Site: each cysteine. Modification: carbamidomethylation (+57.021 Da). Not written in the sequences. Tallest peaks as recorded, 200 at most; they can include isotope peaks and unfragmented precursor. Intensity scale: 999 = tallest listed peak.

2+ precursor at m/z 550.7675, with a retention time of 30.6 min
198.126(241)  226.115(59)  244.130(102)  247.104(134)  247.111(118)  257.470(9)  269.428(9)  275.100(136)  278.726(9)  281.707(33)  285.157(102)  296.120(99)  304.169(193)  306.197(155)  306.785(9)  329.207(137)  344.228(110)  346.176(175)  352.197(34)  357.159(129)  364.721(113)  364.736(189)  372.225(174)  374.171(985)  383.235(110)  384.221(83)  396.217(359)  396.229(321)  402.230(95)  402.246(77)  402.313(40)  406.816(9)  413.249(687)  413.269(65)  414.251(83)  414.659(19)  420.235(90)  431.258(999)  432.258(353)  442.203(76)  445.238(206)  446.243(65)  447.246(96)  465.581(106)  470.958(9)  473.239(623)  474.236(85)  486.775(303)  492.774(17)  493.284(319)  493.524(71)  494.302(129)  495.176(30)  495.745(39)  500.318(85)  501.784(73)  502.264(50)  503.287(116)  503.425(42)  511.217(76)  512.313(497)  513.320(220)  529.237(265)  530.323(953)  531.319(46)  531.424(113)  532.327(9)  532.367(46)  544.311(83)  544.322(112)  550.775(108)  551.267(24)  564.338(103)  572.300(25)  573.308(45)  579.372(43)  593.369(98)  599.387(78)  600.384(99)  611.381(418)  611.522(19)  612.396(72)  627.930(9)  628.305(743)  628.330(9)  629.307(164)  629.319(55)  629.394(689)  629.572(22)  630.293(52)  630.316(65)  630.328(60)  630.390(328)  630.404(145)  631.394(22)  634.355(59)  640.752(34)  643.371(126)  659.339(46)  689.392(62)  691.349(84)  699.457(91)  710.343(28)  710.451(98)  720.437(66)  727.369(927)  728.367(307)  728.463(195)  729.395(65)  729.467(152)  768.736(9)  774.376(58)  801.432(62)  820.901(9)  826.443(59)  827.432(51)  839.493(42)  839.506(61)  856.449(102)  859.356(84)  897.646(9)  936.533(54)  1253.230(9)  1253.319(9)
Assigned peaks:
442.203 y3 +S[Phospho]KK
529.237 y4 +S
628.305 y5 +V
727.369 y6 +V
826.443 y7 +V
275.100 b2 +[Gln->pyro-Glu]-QY
374.171 b3 +V
473.239 b4 +V
572.300 b5 +V
659.339 b6 +S
344.228 y3-H3PO4
431.258 y4-H3PO4
530.323 y5-H3PO4
629.394 y6-H3PO4
710.343 y6-NH3
728.463 y7-H3PO4
364.736 y7-H3PO4²⁺
856.449 b8-H3PO4
247.104 a2
346.176 a3
544.311 a5
501.784 parent-H3PO4²⁺
550.775 parent²⁺
432.258 y4-H3PO4 13C
629.307 y5 13C
728.367 y6 13C
729.467 y7-H3PO4 13C
Proposed peptide: [Gln->pyro-Glu]-QYVVVSS[Phospho]KK
Estimated confidence: secure, 99%
Elemental formula: C47H78N11O17P
Theoretical neutral mass: 1099.5315 Da
Explained intensity: 48%
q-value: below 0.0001
Protein's organism: Homo sapiens
Precursor neutral mass: 1099.520 Da
Residues the ladder does not order: Q1-Y2, S7-K9

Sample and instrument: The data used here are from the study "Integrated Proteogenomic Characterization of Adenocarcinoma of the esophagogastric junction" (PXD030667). Source species: Homo sapiens. Cleavage enzyme: trypsin. Source instrument: autoflex.